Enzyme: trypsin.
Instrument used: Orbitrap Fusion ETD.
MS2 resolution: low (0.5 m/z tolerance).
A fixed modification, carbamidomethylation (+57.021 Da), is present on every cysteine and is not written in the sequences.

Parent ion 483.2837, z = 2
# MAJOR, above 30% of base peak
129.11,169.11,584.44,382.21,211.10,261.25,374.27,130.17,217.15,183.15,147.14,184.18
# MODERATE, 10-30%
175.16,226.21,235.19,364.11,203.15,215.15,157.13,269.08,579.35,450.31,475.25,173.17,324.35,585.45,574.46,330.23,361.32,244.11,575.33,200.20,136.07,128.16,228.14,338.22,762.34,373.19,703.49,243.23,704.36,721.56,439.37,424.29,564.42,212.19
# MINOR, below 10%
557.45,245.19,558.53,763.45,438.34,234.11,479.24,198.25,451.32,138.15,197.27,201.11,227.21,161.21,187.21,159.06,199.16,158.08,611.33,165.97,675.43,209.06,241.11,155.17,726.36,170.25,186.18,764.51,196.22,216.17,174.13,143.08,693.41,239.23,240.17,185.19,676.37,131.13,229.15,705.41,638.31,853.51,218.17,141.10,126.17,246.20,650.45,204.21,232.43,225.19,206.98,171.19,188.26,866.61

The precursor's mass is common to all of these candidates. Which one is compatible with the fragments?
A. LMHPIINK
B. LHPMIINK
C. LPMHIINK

Answer: A
Matched fragment ions of the b and y series: 12 for A, 7 for B and 8 for C.

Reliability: very high, 99%
Peak annotations:
  129.11 y1-H2O
  584.44 y5
  382.21 b3
  261.25 y2
  374.27 y3
  217.15 a2
  147.14 y1
  364.11 b3-H2O
  585.45 y5 isotope
  361.32 y6^2
  244.11 y2-NH3 or y4^2
  721.56 y6
  245.19 b2
  479.24 b4
  705.41 b6